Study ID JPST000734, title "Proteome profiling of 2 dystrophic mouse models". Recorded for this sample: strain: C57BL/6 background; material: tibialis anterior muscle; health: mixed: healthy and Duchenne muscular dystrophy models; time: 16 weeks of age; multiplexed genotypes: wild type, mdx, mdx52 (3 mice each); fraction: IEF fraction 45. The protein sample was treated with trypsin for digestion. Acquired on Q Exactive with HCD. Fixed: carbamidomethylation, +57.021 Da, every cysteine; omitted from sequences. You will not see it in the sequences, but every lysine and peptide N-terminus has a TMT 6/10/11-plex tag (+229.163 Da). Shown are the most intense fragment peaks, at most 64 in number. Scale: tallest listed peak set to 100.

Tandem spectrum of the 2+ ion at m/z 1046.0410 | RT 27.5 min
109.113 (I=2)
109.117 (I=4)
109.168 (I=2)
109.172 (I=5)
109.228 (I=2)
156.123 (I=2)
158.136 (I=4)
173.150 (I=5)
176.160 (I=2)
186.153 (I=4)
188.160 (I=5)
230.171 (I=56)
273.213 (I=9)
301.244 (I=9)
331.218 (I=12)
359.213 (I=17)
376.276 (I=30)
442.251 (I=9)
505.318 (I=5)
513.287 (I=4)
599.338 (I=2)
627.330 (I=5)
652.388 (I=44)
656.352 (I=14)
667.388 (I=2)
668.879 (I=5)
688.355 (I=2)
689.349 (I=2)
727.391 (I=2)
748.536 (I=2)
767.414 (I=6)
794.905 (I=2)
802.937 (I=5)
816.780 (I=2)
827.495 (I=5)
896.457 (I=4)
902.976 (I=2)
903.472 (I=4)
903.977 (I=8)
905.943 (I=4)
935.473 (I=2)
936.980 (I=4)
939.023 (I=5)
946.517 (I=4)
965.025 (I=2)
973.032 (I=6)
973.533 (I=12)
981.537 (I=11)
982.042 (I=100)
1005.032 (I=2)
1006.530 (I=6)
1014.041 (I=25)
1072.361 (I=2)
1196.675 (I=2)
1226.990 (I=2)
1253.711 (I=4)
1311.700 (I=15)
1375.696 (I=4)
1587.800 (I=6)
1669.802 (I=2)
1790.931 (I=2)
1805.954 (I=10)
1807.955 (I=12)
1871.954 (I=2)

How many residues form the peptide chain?
11 residues long.

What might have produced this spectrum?
EM(+15.99)ANM(+15.99)KEDFEK
Est. probability: 99%

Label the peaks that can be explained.
230.171  tag ion
331.218  a1
359.213  b1
376.276  y1
442.251  b2-CH4SO
505.318  y2
513.287  b3-CH4SO
627.330  b4-CH4SO
652.388  y3
767.414  y4
896.457  y5
1014.041  precursor-CH4SO++
1253.711  y6
1375.696  b8-CH4SO

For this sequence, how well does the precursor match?
The mass error is +2.0 ppm, as the calculated m/z is 1046.0389.